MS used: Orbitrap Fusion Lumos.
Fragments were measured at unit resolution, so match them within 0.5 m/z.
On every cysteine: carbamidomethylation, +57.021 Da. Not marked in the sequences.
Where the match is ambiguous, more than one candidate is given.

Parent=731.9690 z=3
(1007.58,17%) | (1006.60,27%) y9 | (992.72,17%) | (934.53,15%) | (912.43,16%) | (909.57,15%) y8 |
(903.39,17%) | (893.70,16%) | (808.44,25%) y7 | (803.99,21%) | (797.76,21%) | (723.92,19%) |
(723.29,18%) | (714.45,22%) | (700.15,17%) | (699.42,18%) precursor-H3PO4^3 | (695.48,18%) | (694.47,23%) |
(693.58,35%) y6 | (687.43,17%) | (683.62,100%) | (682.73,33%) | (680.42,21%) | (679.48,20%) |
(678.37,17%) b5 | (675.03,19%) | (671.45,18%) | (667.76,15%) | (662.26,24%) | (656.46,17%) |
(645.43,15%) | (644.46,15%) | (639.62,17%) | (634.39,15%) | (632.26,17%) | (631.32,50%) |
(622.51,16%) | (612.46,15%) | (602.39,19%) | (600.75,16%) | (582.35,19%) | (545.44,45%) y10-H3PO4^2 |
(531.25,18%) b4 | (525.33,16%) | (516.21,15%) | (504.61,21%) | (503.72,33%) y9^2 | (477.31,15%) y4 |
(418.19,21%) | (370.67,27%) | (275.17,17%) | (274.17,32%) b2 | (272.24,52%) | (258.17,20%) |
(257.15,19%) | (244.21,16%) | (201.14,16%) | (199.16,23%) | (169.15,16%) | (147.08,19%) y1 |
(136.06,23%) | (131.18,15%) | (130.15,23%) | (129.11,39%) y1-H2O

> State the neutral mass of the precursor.
Applying (m/z − 1.00728) × 3 yields 2192.885 Da.

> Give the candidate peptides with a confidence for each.
ICEQFEAET(ph)PTDSETTQK, very strong, 99%

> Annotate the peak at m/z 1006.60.
Ion y9 is the peak at m/z 1006.60: the last 9 residues (PTDSETTQK), charge 1+.

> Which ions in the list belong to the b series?
b2, b4 and b5.